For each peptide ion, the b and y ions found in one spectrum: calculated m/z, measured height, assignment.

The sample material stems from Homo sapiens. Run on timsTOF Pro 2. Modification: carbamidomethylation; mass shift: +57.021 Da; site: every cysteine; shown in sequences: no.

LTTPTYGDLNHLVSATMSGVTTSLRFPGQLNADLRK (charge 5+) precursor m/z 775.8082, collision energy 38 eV
415.248 43 y7++
416.298 81 y3+
531.325 9 y4+
556.315 38 y10++
602.362 39 y5+
629.849 38 y11++
716.405 13 y6+
734.372 36 b7+
764.441 8 y13++
807.957 39 y14++
858.481 21 y15++
909.005 71 y16++
958.539 57 y17++
987.050 81 y18++
1030.566 44 y19++
1096.086 100 y20++
1111.622 18 y10+
1146.610 18 y21++
1225.645 41 y23++
1275.179 10 y24++
1331.721 39 y25++

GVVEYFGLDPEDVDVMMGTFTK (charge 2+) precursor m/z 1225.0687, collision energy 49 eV
256.166 11 b3+
385.208 28 b4+
395.229 97 y3+
496.277 23 y4+
548.271 69 b5+
553.298 78 y5+
684.339 34 y6+
695.340 100 b6+
752.361 50 b7+
815.379 21 y7+
865.445 32 b8+
914.447 10 y8+
980.472 86 b9+
1029.474 58 y9+
1128.543 45 y10+
1206.568 17 b11+
1321.595 11 b12+
1420.663 21 b13+
1469.665 71 y13+
1584.692 62 y14+
1634.758 25 b15+

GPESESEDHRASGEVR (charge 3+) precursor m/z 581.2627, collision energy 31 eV
274.187 75 y2+
284.124 10 b3+
371.156 10 b4+
387.714 21 y7++
456.244 77 y8++
500.199 22 b5+
513.757 53 y9++
547.283 24 y5+
578.279 51 y10++
618.321 35 y6+
621.795 100 y11++
686.316 51 y12++
716.273 33 b7+
729.832 92 y13++
734.800 37 b14++
794.353 66 y14++
911.481 10 y8+

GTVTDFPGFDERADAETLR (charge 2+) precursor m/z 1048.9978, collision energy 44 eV
389.251 25 y3+
518.293 25 y4+
589.330 50 y5+
1037.457 100 b10+
1060.538 92 y9+
1508.665 60 b14+

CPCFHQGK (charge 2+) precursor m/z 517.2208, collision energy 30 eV
332.193 30 y3+
418.121 50 b3+
469.252 53 y4+
565.190 24 b4+
616.320 100 y5+
702.249 9 b5+
776.351 48 y6+
873.404 49 y7+
887.329 10 b7+

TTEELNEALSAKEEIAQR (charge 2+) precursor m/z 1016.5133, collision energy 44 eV
374.215 35 y3+
487.299 14 y4+
574.272 100 b5+
616.341 38 y5+
745.384 62 y6+
873.479 54 y7+
888.395 35 b8+
944.516 95 y8+
1001.479 15 b9+
1031.548 59 y9+
1159.548 35 b11+
1215.669 89 y11+
1344.712 85 y12+
1458.755 50 y13+
1545.728 34 b14+
1571.839 46 y14+

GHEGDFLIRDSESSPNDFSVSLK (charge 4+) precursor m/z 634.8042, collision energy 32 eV
324.130 100 b3+
347.229 27 y3+
496.179 26 b5+
503.764 41 y9++
533.329 43 y5+
547.280 63 y10++
614.291 32 b11++
643.247 44 b6+
678.813 46 b12++
680.398 49 y6+
722.329 48 b13++
756.331 81 b7+
765.845 69 b14++
795.425 51 y7+
869.415 12 b8+
909.468 33 y8+
1006.520 25 y9+
1309.627 11 y12+

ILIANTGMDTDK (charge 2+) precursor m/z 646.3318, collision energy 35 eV
227.175 71 b2+
262.140 37 y2+
340.259 61 b3+
363.187 62 y3+
411.297 37 b4+
478.214 9 y4+
525.340 28 b5+
609.255 38 y5+
626.387 8 b6+
666.276 59 y6+
767.324 56 y7+
881.367 100 y8+
952.404 63 y9+
1065.488 18 y10+
1178.572 26 y11+

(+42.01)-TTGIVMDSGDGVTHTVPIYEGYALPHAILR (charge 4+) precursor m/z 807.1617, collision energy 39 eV
302.135 95 b3+
401.287 58 y3+
415.219 41 b4+
445.782 97 y8++
527.314 68 y9++
609.383 70 y5+
706.436 100 y6+
806.946 35 y14++
819.520 65 y7+
890.557 41 y8+
975.533 71 y17++
1053.620 82 y9+
1110.642 48 y10+

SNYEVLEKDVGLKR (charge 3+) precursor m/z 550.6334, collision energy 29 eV
303.214 47 y2+
408.259 23 y7++
416.298 29 y3+
472.780 23 y8++
473.319 26 y4+
494.188 15 b4+
529.322 41 y9++
572.388 37 y5+
578.856 100 y10++
593.257 6 b5+
643.377 29 y11++
687.415 25 y6+
724.909 27 y12++
815.510 38 y7+
944.552 24 y8+
1057.636 15 y9+

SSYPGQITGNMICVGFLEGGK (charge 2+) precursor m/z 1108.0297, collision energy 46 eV
261.156 41 y3+
338.135 43 b3+
390.198 52 y4+
435.187 12 b4+
492.209 14 b5+
503.282 56 y5+
620.267 62 b6+
650.351 30 y6+
707.372 100 y7+
733.352 71 b7+
806.441 37 y8+
834.399 36 b8+
891.421 7 b9+
966.471 58 y9+
1005.464 15 b10+
1079.555 22 y10+
1136.504 28 b11+
1210.596 11 y11+
1249.588 46 b12+
1324.639 20 y12+
1381.660 37 y13+
1409.619 12 b13+
1482.708 39 y14+
1508.687 8 b14+
1565.709 13 b15+
1595.792 19 y15+

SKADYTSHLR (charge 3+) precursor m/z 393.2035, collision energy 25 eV
288.203 50 y2+
307.174 36 y5++
388.706 23 y6++
425.262 30 y3+
446.220 70 y7++
481.738 58 y8++
502.246 100 b9++
512.294 42 y4+
565.262 26 b5+
613.342 51 y5+
776.405 67 y6+
891.432 32 y7+
962.469 54 y8+